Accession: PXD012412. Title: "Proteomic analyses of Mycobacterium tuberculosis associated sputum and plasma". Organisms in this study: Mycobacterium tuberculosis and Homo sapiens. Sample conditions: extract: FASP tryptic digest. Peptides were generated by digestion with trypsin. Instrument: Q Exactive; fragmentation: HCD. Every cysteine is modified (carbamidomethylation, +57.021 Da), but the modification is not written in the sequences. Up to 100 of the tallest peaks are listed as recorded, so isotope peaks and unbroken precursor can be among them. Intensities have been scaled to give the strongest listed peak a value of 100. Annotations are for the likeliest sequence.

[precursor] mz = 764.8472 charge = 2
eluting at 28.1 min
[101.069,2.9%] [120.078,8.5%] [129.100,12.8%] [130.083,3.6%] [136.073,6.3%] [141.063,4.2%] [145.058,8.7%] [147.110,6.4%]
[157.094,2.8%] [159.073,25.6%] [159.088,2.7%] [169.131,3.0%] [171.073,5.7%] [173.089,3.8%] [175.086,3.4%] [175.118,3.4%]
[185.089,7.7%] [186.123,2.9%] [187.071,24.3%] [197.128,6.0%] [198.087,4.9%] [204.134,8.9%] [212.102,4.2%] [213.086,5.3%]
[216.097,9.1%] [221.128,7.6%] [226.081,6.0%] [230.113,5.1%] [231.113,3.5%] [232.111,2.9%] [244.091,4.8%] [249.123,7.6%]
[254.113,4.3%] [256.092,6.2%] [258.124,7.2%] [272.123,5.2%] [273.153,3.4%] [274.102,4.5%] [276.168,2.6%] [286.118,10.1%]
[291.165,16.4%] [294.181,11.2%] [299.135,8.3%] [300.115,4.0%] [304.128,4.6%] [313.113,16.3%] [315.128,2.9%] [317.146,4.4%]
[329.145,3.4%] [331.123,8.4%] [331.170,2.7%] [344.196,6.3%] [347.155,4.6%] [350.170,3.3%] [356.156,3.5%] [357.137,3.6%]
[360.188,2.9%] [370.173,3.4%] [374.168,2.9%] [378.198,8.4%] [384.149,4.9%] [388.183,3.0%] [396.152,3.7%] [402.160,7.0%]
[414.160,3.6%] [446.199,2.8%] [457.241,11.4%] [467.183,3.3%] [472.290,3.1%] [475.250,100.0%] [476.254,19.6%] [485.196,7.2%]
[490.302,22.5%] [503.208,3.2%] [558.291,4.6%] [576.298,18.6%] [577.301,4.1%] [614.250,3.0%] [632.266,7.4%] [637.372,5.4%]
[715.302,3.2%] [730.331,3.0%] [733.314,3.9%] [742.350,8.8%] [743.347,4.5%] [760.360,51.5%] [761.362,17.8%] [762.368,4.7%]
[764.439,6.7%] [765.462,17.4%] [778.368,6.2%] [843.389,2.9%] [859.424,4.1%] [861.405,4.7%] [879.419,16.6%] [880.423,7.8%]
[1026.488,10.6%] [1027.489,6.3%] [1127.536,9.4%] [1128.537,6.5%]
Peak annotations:
- y2 +GK, 204.134
- y3 +S, 291.165
- y4 +S, 378.198
- y5 +P, 475.250
- y6 +T, 576.298
- y7 +W(+15.99), 778.368
- y8 +T, 879.419
- y9 +F, 1026.488
- y10 +T, 1127.536
- b2 +DA, 187.071
- b3 +S, 274.102
- b4 +G, 331.123
- b5 +A, 402.160
- b6 +T, 503.208
- y1-NH3, 130.083
- y2-H2O, 186.123
- y3-H2O, 273.153
- y4-H2O, 360.188
- y5-H2O, 457.241
- y6-H2O, 558.291
- y7-H2O, 760.360
- y8-H2O, 861.405
- b3-H2O, 256.092
- b4-H2O, 313.113
- b5-H2O, 384.149
- b6-H2O, 485.196
- b7-H2O, 632.266
- b8-H2O, 733.314
- a2, 159.073
- a5, 374.168
- ASG-H2O internal, 198.087
- GAT-H2O internal, 212.102
- ASG internal, 216.097
- TF-CO internal, 221.128
- GAT internal, 230.113
- TF-H2O internal, 231.113
- TF internal, 249.123
- PSS-H2O internal, 254.113
- PSS internal, 272.123
- TW(+15.99)-H2O internal, 286.118
- TW(+15.99) internal, 304.128
- SGAT internal, 317.146
- PSSG internal, 329.145
- TFT internal, 350.170
- Imm-F, 120.078
- y5+i, 476.254
- y6+i, 577.301
- y7-H2O+i, 761.362
- y7-H2O+2i, 762.368
- y8+i, 880.423
- y9+i, 1027.489
- y10+i, 1128.537
ID: DASGATFTW(+15.99)TPSSGK
Reliability: high
Also possible: none
Bond coverage: 12 of 14
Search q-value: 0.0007
Stretches of unproven order: D1-A2, G14-K15